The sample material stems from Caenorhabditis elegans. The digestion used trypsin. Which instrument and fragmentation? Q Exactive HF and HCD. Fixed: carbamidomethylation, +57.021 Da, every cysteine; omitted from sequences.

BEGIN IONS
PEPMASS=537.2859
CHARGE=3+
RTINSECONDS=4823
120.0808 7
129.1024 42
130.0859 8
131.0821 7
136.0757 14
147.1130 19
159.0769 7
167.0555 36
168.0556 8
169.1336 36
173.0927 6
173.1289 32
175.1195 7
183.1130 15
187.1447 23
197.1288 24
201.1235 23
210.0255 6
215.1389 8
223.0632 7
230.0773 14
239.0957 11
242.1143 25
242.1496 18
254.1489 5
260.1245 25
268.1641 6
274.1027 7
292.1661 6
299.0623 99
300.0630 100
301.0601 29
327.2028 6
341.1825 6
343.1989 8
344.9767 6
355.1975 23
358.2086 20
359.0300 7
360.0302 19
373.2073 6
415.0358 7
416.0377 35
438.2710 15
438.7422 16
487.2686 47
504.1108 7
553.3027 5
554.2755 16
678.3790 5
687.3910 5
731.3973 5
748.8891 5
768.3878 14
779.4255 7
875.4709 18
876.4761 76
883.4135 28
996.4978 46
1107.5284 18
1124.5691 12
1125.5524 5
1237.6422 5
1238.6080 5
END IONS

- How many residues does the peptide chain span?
  Residue count: 14.

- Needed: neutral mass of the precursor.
  Computed: 1608.836 Da. Method: (m/z − 1.00728) × 3.

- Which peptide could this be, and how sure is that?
  ISATLQLDNTDYKK (prob. 99%)

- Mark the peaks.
  147.1130: y1; 438.2710: y3; 553.3027: y4; 768.3878: y6; 883.4135: y7; 996.4978: y8; 1124.5691: y9; 1237.6422: y10; 748.8891: y13++; 201.1235: b2; 373.2073: b4; 129.1024: y1-H2O; 130.0859: y1-NH3; 1107.5284: y9-NH3; 554.2755: y9-NH3++; 183.1130: b2-H2O; 254.1489: b3-H2O; 355.1975: b4-H2O; 173.1289: a2; 242.1143: int(SAT-H2O); 260.1245: int(SAT); 343.1989: int(TLQ); 136.0757: immonium Y

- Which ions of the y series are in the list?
  y1, y3, y4, y6, y7, y8, y9, y10 and y13.

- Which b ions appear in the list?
  b2 and b4.

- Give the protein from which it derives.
  glutamate--tRNA ligase (ears-1, Q23315), residues 587 to 600.

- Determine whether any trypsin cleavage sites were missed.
  After K13; 1 in total.